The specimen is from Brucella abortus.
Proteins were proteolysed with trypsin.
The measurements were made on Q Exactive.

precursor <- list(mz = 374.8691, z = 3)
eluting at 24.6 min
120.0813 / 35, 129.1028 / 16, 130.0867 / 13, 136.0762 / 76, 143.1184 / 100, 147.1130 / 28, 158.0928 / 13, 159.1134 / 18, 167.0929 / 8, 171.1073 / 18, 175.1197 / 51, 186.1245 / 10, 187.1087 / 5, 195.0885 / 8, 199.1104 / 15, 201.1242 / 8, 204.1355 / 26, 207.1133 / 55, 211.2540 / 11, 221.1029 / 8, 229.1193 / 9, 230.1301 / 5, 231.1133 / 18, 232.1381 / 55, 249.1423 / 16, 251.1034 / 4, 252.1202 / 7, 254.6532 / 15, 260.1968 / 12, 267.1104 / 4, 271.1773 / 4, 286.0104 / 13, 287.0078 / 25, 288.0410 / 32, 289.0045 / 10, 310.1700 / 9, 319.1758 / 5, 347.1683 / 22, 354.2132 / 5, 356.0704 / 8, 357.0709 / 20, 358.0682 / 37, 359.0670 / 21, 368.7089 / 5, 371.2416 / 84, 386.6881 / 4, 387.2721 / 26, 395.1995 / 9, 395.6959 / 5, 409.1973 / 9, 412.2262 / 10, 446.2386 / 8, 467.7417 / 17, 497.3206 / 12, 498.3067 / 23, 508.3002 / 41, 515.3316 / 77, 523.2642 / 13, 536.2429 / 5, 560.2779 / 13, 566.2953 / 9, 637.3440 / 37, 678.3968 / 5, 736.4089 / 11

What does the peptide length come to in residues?
10 amino acid residues.

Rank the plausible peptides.
GLESVEHPVR
Certainty: 0.99

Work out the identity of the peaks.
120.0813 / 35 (?), 129.1028 / 16 (?), 130.0867 / 13 (?), 136.0762 / 76 (?), 143.1184 / 100 (a2), 147.1130 / 28 (?), 158.0928 / 13 (y1-NH3), 159.1134 / 18 (?), 167.0929 / 8 (?), 171.1073 / 18 (?), 175.1197 / 51 (y1), 186.1245 / 10 (y3++), 187.1087 / 5 (?), 195.0885 / 8 (?), 199.1104 / 15 (?), 201.1242 / 8 (?), 204.1355 / 26 (?), 207.1133 / 55 (?), 211.2540 / 11 (?), 221.1029 / 8 (?), 229.1193 / 9 (?), 230.1301 / 5 (?), 231.1133 / 18 (?), 232.1381 / 55 (?), 249.1423 / 16 (?), 251.1034 / 4 (?), 252.1202 / 7 (?), 254.6532 / 15 (y4++), 260.1968 / 12 (?), 267.1104 / 4 (?), 271.1773 / 4 (?), 286.0104 / 13 (?), 287.0078 / 25 (?), 288.0410 / 32 (?), 289.0045 / 10 (?), 310.1700 / 9 (y5-H2O++), 319.1758 / 5 (y5++), 347.1683 / 22 (?), 354.2132 / 5 (y3-NH3), 356.0704 / 8 (?), 357.0709 / 20 (?), 358.0682 / 37 (?), 359.0670 / 21 (?), 368.7089 / 5 (y6++), 371.2416 / 84 (y3), 386.6881 / 4 (?), 387.2721 / 26 (?), 395.1995 / 9 (?), 395.6959 / 5 (?), 409.1973 / 9 (?), 412.2262 / 10 (y7++), 446.2386 / 8 (?), 467.7417 / 17 (y8-H2O++), 497.3206 / 12 (?), 498.3067 / 23 (?), 508.3002 / 41 (y4), 515.3316 / 77 (?), 523.2642 / 13 (?), 536.2429 / 5 (?), 560.2779 / 13 (?), 566.2953 / 9 (?), 637.3440 / 37 (y5), 678.3968 / 5 (?), 736.4089 / 11 (y6)